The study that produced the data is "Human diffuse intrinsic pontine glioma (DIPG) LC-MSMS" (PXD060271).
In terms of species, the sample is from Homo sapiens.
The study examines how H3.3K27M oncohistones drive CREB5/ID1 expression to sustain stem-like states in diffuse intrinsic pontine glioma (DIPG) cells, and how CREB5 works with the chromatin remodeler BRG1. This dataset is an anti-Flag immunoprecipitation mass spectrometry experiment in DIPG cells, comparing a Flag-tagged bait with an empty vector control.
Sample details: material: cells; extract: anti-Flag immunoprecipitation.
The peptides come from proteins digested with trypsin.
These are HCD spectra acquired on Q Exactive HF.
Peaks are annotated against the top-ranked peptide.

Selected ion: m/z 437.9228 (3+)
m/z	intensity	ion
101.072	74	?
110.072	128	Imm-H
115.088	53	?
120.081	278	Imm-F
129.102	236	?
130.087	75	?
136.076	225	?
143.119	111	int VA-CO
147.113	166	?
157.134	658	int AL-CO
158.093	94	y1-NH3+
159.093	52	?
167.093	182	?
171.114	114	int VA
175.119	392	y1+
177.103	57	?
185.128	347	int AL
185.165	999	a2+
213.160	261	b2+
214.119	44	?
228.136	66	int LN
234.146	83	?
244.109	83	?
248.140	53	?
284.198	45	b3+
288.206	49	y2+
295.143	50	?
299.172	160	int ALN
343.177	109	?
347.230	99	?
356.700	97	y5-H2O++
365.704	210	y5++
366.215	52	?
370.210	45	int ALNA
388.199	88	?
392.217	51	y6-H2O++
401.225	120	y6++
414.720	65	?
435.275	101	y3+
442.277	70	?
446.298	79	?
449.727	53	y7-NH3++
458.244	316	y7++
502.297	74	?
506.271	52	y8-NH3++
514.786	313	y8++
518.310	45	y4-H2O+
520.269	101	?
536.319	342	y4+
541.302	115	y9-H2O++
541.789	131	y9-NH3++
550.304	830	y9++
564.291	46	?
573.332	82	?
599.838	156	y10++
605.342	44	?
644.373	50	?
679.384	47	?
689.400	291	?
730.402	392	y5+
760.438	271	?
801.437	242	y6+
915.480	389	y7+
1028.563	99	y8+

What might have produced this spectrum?
IVALNAH[Carbamidomethyl]TFLR (strong, 90%)

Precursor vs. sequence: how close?
Error +0.5 ppm vs. calculated m/z 437.9226.